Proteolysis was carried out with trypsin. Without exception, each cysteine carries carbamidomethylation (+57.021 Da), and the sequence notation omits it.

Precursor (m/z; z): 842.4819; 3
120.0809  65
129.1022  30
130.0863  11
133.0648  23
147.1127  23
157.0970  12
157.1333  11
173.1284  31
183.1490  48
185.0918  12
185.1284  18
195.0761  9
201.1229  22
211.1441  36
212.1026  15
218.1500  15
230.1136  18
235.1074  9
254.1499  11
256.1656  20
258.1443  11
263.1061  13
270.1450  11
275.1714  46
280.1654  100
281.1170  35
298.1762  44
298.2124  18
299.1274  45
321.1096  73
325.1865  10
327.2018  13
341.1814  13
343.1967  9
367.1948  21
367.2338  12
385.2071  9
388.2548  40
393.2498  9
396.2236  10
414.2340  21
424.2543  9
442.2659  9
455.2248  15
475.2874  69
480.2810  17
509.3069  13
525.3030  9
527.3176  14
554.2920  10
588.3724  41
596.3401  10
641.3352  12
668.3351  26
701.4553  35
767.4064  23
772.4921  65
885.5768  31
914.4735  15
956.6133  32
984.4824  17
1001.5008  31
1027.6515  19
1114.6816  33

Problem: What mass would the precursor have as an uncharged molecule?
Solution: 2524.424 Da [(m/z − 1.00728) × 3].

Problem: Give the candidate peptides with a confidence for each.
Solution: NPDKNVVFSPLSISAALAILSLGAK
ID confidence: 98%
Other possibilities: n/a

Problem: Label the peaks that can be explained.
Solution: 147.1127 y1; 218.1500 y2; 275.1714 y3; 388.2548 y4; 475.2874 y5; 588.3724 y6; 701.4553 y7; 772.4921 y8; 885.5768 y9; 956.6133 y10; 1027.6515 y11; 1114.6816 y12; 212.1026 b2; 455.2248 b4; 668.3351 b6; 767.4064 b7; 914.4735 b8; 1001.5008 b9; 129.1022 y1-H2O; 130.0863 y1-NH3; 201.1229 y2-NH3; 258.1443 y3-NH3; 195.0761 b2-NH3; 984.4824 b9-NH3; 157.0970 SP-CO internal; 157.1333 AL-CO internal; 183.1490 PL-CO internal; 185.0918 SP internal; 185.1284 AL internal; 211.1441 PL internal; 230.1136 SAA internal; 235.1074 FS internal; 256.1656 AAL internal; 280.1654 SPL-H2O internal; 298.1762 SPL internal; 298.2124 LAI internal; 327.2018 AALA internal; 341.1814 PDK internal; 343.1967 ISAA internal; 385.2071 SPLS internal; 554.2920 PDKNV internal; 120.0809 imm. F

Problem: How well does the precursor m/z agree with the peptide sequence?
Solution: Since the calculated m/z is 842.4828, the error works out to -1.0 ppm.

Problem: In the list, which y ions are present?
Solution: y1, y2, y3, y4, y5, y6, y7, y8, y9, y10, y11 and y12.

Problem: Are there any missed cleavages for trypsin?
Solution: The number of missed sites is 1: after K4.